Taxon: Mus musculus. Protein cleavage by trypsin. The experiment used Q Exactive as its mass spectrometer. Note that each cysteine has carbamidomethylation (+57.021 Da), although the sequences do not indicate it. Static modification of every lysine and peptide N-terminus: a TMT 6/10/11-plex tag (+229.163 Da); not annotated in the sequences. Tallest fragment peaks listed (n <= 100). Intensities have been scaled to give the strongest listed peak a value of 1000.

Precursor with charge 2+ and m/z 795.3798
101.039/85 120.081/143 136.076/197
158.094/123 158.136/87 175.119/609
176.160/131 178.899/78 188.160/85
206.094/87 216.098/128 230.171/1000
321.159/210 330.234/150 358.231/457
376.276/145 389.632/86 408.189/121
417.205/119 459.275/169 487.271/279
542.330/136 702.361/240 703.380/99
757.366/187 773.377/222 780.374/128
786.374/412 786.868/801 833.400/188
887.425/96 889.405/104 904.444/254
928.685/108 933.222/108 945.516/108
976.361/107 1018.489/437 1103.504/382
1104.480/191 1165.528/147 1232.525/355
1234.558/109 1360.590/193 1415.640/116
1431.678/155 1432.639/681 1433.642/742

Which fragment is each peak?
y1: 175.119
y6: 757.366
y9: 1103.504
y10: 1232.525
b1: 358.231
b2: 487.271
b4: 702.361
b5: 833.400
b6: 904.444
b7: 1018.489
b8: 1165.528
b10: 1415.640
y1-NH3: 158.094
y2-NH3: 321.159
y3-NH3: 408.189
b6-NH3: 887.425
b9-H2O: 1234.558
a1: 330.234
a2: 459.275
p-H2O²⁺: 786.374
p-NH3²⁺: 786.868
int(TN): 216.098
imm. F: 120.081
imm. Y: 136.076
whole tag: 230.171

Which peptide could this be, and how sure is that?
- QETNMANFSYR | 0.99

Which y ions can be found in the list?
y1, y6, y9 and y10.

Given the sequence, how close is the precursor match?
The calculated m/z is 795.3826, so the error is -3.5 ppm.

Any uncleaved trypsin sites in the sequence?
No site was missed.

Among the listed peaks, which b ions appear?
b1, b2, b4, b5, b6, b7, b8 and b10.